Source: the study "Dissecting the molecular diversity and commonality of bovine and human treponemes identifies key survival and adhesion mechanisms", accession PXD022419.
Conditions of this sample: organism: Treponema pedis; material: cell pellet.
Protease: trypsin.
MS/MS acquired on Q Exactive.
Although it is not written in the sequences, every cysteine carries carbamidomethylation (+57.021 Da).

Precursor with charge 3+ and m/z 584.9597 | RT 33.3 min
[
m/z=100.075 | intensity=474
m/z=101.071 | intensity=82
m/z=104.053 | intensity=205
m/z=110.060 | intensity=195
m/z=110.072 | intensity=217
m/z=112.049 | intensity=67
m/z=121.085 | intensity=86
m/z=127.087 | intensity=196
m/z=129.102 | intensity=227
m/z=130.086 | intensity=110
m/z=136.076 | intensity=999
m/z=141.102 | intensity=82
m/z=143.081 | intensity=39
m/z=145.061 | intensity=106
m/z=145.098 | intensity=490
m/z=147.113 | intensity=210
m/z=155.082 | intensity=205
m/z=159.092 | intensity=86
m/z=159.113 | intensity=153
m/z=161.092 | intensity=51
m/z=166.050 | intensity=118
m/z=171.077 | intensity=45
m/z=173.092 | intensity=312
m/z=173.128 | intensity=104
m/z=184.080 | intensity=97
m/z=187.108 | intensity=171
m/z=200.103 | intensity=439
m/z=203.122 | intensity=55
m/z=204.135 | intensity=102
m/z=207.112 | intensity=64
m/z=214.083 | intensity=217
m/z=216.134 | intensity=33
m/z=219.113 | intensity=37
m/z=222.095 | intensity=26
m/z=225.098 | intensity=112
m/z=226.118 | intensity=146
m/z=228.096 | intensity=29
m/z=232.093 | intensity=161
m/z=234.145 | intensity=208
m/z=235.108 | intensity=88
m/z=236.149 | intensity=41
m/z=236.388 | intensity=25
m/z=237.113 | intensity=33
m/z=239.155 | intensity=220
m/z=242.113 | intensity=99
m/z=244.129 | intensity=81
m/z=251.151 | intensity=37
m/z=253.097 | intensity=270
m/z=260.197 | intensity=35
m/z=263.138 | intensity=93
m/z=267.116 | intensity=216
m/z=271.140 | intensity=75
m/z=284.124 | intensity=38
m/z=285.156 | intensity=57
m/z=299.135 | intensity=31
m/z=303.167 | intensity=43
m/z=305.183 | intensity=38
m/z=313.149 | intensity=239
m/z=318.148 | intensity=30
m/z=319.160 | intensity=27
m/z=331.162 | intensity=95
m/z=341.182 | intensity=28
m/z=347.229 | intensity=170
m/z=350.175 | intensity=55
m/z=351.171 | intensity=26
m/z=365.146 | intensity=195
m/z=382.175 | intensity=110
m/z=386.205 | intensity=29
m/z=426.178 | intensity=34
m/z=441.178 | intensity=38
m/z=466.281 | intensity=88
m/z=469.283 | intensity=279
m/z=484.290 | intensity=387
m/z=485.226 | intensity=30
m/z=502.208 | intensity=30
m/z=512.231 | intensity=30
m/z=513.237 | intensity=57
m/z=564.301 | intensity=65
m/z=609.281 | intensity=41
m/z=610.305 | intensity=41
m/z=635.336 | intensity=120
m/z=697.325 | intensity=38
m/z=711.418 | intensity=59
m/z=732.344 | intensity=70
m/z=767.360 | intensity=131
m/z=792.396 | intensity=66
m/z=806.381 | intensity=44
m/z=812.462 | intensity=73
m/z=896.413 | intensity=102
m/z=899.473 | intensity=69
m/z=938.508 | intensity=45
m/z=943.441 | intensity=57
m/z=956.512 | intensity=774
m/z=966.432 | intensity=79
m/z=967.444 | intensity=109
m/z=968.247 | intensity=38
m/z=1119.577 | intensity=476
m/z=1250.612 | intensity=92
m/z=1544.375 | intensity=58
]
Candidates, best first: {"ATSGSVMYGSTNIHSLK": 0.99}
Mass error: +3.4 ppm; Matched intensity: 47%; Cleavages seen: 10 of 16; Observed mass: 1751.857 Da
Annotated peaks:
m/z 104.053: imm. M
m/z 110.072: imm. H
m/z 129.102: y1-H2O
m/z 130.086: y1-NH3
m/z 136.076: imm. Y
m/z 145.098: a2
m/z 147.113: y1
m/z 155.082: b2-H2O
m/z 173.092: b2
m/z 214.083: int(SGS-H2O)
m/z 226.118: int(GSV-H2O)
m/z 232.093: int(SGS)
m/z 242.113: b3-H2O
m/z 244.129: int(GSV)
m/z 260.197: y2
m/z 299.135: b4-H2O
m/z 318.148: int(SVM)
m/z 331.162: int(SGSV)
m/z 347.229: y3
m/z 466.281: y4-H2O
m/z 484.290: y4
m/z 711.418: y6
m/z 812.462: y7
m/z 938.508: y9-H2O
m/z 956.512: y9
m/z 1119.577: y10
m/z 1250.612: y11